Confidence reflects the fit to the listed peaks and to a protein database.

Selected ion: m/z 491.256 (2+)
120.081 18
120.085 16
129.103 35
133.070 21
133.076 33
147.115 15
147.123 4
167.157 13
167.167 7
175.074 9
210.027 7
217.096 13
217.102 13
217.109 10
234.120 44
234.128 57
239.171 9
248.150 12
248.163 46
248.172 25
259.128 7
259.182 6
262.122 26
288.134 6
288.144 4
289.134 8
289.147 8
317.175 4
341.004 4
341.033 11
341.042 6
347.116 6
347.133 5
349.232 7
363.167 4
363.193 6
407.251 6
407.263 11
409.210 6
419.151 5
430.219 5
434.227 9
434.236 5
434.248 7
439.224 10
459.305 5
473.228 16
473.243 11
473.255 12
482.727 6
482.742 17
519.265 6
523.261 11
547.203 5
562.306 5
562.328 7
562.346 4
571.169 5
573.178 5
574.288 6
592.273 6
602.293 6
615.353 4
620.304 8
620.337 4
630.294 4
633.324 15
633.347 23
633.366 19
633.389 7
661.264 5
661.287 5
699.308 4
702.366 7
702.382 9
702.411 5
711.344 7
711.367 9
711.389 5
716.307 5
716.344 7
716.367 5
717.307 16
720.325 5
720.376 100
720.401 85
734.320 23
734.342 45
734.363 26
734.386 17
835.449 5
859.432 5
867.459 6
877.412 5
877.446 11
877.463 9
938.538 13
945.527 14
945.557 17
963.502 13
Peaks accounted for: y(1) (147.115) | y(2) (248.163) | y(3) (363.193) | y(5) (562.328) | y(6) (633.366) | y(7) (720.401) | y(8) (867.459) | y(8) 2+ (434.236) | b(2) (262.122) | b(7) (734.363) | y(1)-H2O (129.103) | y(6)-H2O (615.353) | y(7)-H2O (702.382) | b(5)-H2O (473.228) | b(6)-NH3 (602.293) | b(7)-H2O (716.344) | a(2) (234.128) | p-NH3 2+ (482.742) | imm. F (120.081)
Plausible peptides:
1. NFSAAKDTK (99%)
Mods: none | Chemical formula: C42H68N12O15 | Monoisotopic mass: 980.4927 Da | Bonds covered: 7 of 8 | Observed mass: 980.497 Da | Order not fixed by the main ion series: A5-K6

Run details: The specimen is from Streptomyces globisporus. Recorded for this sample: material: mycelium; setting: rhizosphere isolate of wild medicinal plants; medium: ISP-4 broth; time: 3 days growth; extract: intracellular proteins, tryptic digest. The digestion used trypsin. Measured on TripleTOF 5600.